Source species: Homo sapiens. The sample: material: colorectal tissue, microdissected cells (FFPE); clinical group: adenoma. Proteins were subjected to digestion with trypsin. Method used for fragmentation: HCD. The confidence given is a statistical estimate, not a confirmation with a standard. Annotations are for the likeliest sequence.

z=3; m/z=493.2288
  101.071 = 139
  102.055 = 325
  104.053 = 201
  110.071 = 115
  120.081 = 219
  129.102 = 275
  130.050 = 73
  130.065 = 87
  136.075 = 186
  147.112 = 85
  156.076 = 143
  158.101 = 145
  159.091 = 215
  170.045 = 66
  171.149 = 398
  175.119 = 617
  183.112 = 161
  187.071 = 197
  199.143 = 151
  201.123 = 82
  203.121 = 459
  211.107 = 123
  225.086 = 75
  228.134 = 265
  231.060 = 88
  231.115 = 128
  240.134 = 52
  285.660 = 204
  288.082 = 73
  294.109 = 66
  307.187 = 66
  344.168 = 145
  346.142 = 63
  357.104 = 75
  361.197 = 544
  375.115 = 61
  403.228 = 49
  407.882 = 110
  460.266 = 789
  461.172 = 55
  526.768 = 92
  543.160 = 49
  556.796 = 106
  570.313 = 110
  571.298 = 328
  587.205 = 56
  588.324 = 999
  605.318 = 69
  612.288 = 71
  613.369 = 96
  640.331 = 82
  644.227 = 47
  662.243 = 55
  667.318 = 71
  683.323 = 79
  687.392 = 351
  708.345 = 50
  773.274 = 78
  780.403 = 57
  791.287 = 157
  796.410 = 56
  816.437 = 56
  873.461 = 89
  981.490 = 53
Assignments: immonium Q 101.071, immonium E 102.055, immonium M 104.053, immonium W 159.091, y1+ 175.119, int. GE 187.071, a2+ 203.121, int. VQ 228.134, int. DD 231.060, b2+ 231.115, int. DDG 288.082, y2-NH3+ 344.168, b3+ 346.142, y2+ 361.197, int. DDGS 375.115, y3+ 460.266, b4+ 461.172, y4-H2O+ 570.313, y4-NH3+ 571.298, y4+ 588.324, b7-H2O+ 644.227, b7+ 662.243, y5+ 687.392, b8-H2O+ 773.274, b8+ 791.287, y6+ 816.437, y7+ 873.461
Possible sequences: {"MVDDGSGEVQVWR": "99%"}
Modified residues: none; Molecular formula: C62H96N18O22S; Monoisotopic mass: 1476.6667 Da; Matched intensity: 62%; Protein's organism: Homo sapiens